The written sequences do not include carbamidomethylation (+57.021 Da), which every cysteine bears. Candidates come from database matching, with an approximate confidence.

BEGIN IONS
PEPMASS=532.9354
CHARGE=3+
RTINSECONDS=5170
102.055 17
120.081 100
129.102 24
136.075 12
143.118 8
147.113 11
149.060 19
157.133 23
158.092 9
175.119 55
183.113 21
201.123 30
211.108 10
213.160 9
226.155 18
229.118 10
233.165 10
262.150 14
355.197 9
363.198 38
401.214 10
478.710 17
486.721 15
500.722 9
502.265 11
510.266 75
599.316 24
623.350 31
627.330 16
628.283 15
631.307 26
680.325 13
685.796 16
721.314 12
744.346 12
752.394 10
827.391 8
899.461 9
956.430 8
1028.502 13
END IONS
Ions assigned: a(1) (102.055), imm F (120.081), y(1)-NH3 (158.092), y(1) (175.119), a(2) (201.123), b(2)-H2O (211.108), internal PK (226.155), b(2) (229.118), y(2) (262.150), internal PKE (355.197), y(3) (363.198), internal PKEF (502.265), y(4) (510.266), y(5) (623.350), y(10)^2 (627.330), internal PKEFE (631.307), b(6)-H2O (680.325), y(6) (752.394), b(7)-H2O (827.391), y(7) (899.461), b(8)-H2O (956.430), y(8) (1028.502)
Suggested sequence: EVDPKEFEIFTSR (confidence 0.99)
Theoretical neutral mass: 1595.7831 Da
Matched intensity: 67%
Backbone bonds with an ion: 10 of 12
Neutral mass: 1595.784 Da

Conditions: Organism(s): Stylophora pistillata. The sample: material: skeleton (cleaned skeletal powder); treatment: BS3 cross-linking; extract: EDTA-insoluble skeletal organic matrix. The peptides come from proteins digested with trypsin. What were the spectra measured on? Q Exactive HF.